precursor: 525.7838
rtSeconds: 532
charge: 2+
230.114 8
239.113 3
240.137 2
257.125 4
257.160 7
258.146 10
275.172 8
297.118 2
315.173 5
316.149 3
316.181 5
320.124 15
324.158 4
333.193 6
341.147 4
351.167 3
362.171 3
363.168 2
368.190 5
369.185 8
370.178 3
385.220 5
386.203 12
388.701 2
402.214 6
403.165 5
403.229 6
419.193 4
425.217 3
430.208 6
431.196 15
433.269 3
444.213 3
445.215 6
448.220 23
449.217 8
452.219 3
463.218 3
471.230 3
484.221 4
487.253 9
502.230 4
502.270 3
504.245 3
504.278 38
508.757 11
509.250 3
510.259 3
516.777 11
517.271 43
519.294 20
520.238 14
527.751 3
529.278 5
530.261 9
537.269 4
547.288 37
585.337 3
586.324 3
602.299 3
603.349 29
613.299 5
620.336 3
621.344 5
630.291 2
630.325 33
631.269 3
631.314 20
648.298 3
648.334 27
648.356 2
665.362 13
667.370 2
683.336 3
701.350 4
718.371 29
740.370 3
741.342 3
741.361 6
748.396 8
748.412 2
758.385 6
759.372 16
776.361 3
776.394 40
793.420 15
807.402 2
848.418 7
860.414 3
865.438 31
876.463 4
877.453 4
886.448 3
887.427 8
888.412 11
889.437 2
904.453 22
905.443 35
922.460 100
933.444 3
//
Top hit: KGFDVTQQK (very strong, 99%)
Theoretical neutral mass: 1049.5506 Da; Precursor error: +2.4 ppm; Matched intensity: 76%; Bond coverage: 8 of 8; Precursor neutral mass: 1049.553 Da; Residues the ladder does not order: none
Interpreted peaks: int TQ = 230.114, int QQ = 257.125, y2-H2O = 257.160, y2-NH3 = 258.146, y2 = 275.172, int DVT = 316.149, int GFD = 320.124, b3 = 333.193, int FDV = 362.171, y3-H2O = 385.220, y3-NH3 = 386.203, b7^2 = 388.701, y3 = 403.229, int GFDV = 419.193, b4-H2O = 430.208, b4-NH3 = 431.196, b8-NH3^2 = 444.213, b4 = 448.220, int FDVT = 463.218, y4-NH3 = 487.253, y4 = 504.278, prec-H2O^2 = 516.777, prec-NH3^2 = 517.271, a5 = 519.294, b5-H2O = 529.278, b5-NH3 = 530.261, b5 = 547.288, y5-H2O = 585.337, y5-NH3 = 586.324, y5 = 603.349, a6 = 620.336, b6-H2O = 630.325, b6-NH3 = 631.314, b6 = 648.334, y6-NH3 = 701.350, y6 = 718.371, a7 = 748.396, b7-H2O = 758.385, b7-NH3 = 759.372, b7 = 776.394, y7-NH3 = 848.418, y7 = 865.438, a8 = 876.463, b8-H2O = 886.448, b8-NH3 = 887.427, b8 = 904.453, y8-NH3 = 905.443, y8 = 922.460

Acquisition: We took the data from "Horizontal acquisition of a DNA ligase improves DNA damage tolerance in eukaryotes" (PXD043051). Species: Adineta vaga. Recorded for this sample: material: whole animal soluble protein extract. The digestion used trypsin. Instrument of acquisition: timsTOF Pro.